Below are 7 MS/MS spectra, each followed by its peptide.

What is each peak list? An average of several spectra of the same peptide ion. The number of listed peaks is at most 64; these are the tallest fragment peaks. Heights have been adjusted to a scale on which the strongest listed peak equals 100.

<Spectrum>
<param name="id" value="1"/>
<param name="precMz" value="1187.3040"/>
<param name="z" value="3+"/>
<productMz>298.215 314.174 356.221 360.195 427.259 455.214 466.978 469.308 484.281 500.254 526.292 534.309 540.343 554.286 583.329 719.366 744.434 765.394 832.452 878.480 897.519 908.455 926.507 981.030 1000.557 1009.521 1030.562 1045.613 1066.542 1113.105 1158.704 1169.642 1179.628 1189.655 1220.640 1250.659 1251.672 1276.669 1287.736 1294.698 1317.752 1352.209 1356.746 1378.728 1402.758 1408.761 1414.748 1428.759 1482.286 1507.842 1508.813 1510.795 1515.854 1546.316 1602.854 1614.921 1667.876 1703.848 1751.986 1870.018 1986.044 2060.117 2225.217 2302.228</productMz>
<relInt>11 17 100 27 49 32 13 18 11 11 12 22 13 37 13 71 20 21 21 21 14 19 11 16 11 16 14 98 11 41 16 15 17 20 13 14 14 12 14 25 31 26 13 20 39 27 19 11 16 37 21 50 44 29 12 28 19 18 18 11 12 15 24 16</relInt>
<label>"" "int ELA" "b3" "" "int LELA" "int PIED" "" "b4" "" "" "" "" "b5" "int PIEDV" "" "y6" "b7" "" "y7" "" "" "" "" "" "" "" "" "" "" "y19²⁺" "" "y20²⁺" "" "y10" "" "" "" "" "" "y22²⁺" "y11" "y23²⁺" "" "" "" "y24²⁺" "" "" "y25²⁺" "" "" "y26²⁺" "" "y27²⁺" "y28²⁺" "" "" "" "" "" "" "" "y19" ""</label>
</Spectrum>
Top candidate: ILELAGFLDSYIPEPERAIDKPFLLPIEDVF - strong
Formula: C170H259N35O48; Bond coverage: 13 of 30

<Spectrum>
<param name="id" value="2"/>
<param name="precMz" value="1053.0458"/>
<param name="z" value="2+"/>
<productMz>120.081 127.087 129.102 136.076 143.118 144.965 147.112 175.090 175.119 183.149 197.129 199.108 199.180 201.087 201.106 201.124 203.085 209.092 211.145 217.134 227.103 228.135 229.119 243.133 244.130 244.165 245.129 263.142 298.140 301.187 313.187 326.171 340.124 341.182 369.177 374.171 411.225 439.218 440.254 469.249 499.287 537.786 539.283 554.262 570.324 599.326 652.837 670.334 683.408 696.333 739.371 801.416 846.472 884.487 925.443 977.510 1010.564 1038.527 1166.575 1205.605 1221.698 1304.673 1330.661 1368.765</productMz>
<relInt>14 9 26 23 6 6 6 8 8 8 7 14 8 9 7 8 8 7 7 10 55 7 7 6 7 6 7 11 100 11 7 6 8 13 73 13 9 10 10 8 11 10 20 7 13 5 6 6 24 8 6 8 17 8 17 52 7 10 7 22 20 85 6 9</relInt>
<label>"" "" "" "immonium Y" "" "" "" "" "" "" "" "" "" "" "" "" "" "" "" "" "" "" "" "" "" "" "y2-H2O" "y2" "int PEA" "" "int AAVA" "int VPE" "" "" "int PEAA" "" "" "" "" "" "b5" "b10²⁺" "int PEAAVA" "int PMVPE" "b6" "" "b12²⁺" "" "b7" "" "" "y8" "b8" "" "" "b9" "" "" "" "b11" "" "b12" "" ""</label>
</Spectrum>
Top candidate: KGDVVAIYMPMVPEAAVAML - strong
Formula: C95H157N21O26S3; Bond coverage: 9 of 19

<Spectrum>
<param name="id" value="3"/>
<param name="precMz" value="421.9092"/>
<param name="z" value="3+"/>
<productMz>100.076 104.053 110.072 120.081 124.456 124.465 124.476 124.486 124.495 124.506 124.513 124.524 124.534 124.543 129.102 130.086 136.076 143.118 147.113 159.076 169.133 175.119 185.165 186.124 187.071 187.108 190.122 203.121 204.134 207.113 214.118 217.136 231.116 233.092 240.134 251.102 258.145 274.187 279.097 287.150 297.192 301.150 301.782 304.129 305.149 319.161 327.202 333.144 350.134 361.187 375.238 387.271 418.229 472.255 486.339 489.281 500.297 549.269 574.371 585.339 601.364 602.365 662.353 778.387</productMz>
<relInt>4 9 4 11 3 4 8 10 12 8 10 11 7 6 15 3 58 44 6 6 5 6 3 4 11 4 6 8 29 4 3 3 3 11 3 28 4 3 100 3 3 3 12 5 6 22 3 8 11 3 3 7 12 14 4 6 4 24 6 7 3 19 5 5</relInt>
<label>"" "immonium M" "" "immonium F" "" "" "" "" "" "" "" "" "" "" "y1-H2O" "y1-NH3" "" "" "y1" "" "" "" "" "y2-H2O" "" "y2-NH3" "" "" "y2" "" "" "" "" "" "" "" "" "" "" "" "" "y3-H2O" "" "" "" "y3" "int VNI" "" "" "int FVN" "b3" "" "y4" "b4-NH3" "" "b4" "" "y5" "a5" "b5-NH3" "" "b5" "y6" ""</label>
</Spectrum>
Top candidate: KFVNILMVDGK - very strong
Formula: C58H98N14O15S; Bond coverage: 8 of 10

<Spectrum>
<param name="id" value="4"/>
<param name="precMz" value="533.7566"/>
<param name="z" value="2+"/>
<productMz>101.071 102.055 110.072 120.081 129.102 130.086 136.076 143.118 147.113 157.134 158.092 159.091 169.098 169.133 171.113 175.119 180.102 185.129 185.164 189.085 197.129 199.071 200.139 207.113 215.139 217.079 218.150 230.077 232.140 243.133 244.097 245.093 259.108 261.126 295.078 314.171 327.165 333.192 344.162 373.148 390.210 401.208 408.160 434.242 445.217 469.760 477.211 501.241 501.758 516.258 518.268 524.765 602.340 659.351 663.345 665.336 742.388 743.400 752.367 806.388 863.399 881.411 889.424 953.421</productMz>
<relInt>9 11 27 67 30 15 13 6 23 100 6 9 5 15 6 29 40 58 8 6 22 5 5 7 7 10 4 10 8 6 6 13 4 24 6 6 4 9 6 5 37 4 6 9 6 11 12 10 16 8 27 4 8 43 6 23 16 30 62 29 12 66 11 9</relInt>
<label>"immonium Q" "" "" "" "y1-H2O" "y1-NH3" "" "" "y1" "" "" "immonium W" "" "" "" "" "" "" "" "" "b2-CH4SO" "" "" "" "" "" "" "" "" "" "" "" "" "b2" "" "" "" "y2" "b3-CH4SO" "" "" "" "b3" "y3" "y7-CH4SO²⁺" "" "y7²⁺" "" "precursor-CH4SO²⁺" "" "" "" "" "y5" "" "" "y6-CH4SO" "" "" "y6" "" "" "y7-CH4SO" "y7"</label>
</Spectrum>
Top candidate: IM[Oxidation]M[Oxidation]PQTWK - very strong
Formula: C47H75N11O13S2; Bond coverage: 6 of 7

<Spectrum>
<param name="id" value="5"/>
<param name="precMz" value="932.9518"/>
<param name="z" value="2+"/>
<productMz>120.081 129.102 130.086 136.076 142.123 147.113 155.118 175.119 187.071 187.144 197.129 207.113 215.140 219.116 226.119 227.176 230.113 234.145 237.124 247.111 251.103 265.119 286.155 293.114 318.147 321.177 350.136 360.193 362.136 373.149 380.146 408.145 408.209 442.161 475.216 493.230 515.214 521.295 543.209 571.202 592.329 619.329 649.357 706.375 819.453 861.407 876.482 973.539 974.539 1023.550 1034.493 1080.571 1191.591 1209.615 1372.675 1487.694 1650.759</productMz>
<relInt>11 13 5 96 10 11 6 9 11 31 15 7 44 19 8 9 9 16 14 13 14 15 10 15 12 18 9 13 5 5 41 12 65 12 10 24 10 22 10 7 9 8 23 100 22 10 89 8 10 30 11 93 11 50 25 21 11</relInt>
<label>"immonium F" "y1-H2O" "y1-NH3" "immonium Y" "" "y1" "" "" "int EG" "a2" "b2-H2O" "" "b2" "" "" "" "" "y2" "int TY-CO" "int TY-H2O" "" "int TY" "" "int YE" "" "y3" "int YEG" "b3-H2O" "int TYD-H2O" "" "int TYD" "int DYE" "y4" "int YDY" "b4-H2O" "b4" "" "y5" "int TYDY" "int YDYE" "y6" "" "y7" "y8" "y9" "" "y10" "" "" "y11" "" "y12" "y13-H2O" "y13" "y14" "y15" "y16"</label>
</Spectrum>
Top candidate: ITYDYEGFGIGGAISSSK - very strong
Formula: C84H125N19O29; Bond coverage: 16 of 17

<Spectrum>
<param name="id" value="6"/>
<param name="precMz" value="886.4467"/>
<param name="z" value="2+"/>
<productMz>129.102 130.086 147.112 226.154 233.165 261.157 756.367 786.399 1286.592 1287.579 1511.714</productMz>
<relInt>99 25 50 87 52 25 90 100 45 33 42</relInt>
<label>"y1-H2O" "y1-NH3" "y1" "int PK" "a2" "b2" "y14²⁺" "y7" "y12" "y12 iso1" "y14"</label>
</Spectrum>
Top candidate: IFPKGDEAQPNEEGLK - strong
Formula: C78H122N20O27; Bond coverage: 4 of 15

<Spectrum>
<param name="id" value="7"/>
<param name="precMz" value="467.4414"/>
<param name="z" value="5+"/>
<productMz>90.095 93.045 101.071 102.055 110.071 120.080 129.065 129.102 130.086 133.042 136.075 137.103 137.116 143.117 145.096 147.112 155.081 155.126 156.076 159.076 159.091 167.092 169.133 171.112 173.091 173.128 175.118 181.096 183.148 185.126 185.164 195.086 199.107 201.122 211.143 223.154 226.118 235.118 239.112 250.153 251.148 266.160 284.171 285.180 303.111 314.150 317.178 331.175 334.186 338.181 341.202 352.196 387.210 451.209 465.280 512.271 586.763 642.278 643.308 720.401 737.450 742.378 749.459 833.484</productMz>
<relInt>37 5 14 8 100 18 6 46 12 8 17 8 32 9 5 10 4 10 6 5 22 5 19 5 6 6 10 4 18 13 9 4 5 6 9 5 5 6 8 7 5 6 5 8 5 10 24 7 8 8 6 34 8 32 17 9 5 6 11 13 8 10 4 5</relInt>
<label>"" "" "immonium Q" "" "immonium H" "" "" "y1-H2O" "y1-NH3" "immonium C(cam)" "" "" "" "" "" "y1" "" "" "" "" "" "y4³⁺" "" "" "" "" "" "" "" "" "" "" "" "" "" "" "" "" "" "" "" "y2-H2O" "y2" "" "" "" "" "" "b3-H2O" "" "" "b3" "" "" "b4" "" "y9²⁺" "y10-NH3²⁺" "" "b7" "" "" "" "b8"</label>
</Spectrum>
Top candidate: ITHIPTGIVTQC[Carbamidomethyl]QNDRSQHK - strong
Formula: C97H161N33O32S; Bond coverage: 8 of 19

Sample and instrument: The sample analysed here came from Escherichia coli. Ions fragmented via HCD.